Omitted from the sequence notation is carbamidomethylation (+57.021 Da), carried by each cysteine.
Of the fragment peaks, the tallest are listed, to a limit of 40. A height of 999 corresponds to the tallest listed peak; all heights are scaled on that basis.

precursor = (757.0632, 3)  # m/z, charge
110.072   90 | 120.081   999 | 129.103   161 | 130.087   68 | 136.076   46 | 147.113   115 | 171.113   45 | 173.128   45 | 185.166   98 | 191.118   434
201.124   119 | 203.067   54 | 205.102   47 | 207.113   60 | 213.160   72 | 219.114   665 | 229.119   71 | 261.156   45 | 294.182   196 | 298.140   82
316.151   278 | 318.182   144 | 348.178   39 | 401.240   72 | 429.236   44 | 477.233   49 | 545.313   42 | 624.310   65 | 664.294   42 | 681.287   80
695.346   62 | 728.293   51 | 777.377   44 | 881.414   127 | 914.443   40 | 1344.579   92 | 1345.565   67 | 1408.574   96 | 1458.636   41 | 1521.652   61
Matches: {"HNSTALAADLDTVVLATVTDNK": "90%"}
Calculated monoisotopic mass: 2268.1598 Da | Mass error: +3.5 ppm | Share of listed intensity explained: 16% | Bond coverage: 6 of 21 | Measured neutral mass: 2268.168 Da | Residues whose order the peaks leave open: H1-L6, A8-D9, L10-V18, T19-D20
What each peak is:
110.072   90 "H immonium" | 120.081   999 "?" | 129.103   161 "y1-H2O" | 130.087   68 "y1-NH3" | 136.076   46 "?" | 147.113   115 "y1" | 171.113   45 "?" | 173.128   45 "?" | 185.166   98 "?" | 191.118   434 "?"
201.124   119 "?" | 203.067   54 "?" | 205.102   47 "?" | 207.113   60 "?" | 213.160   72 "?" | 219.114   665 "?" | 229.119   71 "?" | 261.156   45 "y2" | 294.182   196 "?" | 298.140   82 "?"
316.151   278 "?" | 318.182   144 "?" | 348.178   39 "b7++" | 401.240   72 "?" | 429.236   44 "?" | 477.233   49 "y4" | 545.313   42 "?" | 624.310   65 "b6" | 664.294   42 "?" | 681.287   80 "?"
695.346   62 "b7" | 728.293   51 "?" | 777.377   44 "?" | 881.414   127 "b9" | 914.443   40 "?" | 1344.579   92 "?" | 1345.565   67 "?" | 1408.574   96 "?" | 1458.636   41 "?" | 1521.652   61 "?"

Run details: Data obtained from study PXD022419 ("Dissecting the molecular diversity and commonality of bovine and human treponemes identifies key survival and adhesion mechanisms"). Sample details: organism: Treponema sp. T19; material: cell pellet. Enzyme: trypsin. The mass spectrometer was Q Exactive.